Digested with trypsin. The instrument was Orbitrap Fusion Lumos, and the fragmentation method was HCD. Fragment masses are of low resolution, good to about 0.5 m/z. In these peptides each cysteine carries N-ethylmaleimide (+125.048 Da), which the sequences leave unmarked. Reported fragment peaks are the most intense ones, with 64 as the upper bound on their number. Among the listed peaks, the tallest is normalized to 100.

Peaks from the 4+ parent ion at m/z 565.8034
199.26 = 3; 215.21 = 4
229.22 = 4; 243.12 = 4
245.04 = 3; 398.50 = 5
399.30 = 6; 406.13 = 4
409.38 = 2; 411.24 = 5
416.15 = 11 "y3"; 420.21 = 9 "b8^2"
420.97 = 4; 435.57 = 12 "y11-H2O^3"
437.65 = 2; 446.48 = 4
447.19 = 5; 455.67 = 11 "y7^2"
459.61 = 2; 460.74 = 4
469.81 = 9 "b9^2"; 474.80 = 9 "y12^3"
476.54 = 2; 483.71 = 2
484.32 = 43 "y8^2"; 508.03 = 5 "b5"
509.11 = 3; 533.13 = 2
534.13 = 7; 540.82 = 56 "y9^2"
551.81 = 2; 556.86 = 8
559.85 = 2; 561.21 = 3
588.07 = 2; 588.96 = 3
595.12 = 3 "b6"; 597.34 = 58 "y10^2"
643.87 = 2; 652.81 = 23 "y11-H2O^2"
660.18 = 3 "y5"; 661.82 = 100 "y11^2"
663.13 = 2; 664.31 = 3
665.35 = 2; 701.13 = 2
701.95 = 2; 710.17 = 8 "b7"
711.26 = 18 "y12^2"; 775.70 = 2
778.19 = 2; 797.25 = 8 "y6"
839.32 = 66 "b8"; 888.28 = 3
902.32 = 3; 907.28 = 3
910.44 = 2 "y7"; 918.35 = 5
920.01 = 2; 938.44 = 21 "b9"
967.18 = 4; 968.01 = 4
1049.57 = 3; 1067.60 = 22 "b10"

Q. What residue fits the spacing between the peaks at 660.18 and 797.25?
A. That is a gap of 137.07, so it matches histidine (H) (residue mass 137.06).

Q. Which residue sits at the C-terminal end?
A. Lysine, written K.

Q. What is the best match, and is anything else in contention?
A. GTLHVSDEVEIIGIHEDIRK [confident, 99%]

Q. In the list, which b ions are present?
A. b5, b6, b7, b8, b9 and b10.

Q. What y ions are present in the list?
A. y3, y5, y6, y7, y8, y9, y10, y11 and y12.

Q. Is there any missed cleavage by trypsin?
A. Yes, 1: after R19.